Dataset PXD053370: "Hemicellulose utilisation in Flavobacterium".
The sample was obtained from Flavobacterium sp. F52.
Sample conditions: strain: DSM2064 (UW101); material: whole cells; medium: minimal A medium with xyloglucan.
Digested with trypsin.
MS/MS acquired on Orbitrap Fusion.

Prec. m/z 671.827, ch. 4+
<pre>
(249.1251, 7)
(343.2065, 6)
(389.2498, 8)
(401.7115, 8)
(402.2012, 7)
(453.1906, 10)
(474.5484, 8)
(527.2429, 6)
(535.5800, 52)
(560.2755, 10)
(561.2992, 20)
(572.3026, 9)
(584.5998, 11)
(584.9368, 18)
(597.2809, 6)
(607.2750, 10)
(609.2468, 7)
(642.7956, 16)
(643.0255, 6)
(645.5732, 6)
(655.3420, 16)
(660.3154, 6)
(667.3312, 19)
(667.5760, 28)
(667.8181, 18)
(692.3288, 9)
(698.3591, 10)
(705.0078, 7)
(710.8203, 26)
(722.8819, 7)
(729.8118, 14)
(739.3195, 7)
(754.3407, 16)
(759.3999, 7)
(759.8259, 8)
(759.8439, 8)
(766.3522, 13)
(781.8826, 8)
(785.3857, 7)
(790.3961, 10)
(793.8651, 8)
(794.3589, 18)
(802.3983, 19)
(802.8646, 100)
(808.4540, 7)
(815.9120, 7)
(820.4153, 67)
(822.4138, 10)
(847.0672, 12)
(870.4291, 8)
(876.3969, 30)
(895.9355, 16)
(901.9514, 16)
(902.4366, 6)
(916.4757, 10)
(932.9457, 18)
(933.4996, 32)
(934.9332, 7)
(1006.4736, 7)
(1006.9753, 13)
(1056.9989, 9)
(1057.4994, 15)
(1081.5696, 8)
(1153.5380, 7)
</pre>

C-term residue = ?
Lysine (K).

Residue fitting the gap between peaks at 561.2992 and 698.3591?
Peak-to-peak difference 137.0599; matches histidine (H), residue mass 137.0589.

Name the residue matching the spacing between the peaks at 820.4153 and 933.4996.
It works out to 113.0843, which fits leucine or isoleucine (L/I) (residue mass 113.0841).

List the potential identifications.
KNETVTFLFPSHMAYGYHGDNKK (prob. 0.99)

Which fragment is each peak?
249.1251,int(TF)
389.2498,y3
401.7115,b7-H2O^2
402.2012,b7-NH3^2
453.1906,int(PSHM)
535.5800,y14^3
561.2992,y5
572.3026,b5
584.5998,y15^3
584.9368,y15^3 M+1
655.3420,b6-H2O
667.3312,parent-H2O^4
667.5760,parent-NH3^4
698.3591,y6
705.0078,y18^3
710.8203,y12^2
754.3407,y13^2
793.8651,y14-H2O^2
794.3589,y14-NH3^2
802.3983,b14^2
802.8646,y14^2
820.4153,b7
876.3969,y15^2
916.4757,b8-NH3
932.9457,y16^2
933.4996,b8
1006.4736,y17^2
1006.9753,y17^2 M+1
1056.9989,y18^2
1057.4994,y18^2 M+1

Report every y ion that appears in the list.
y3, y5, y6, y12, y13, y14, y15, y16, y17 and y18.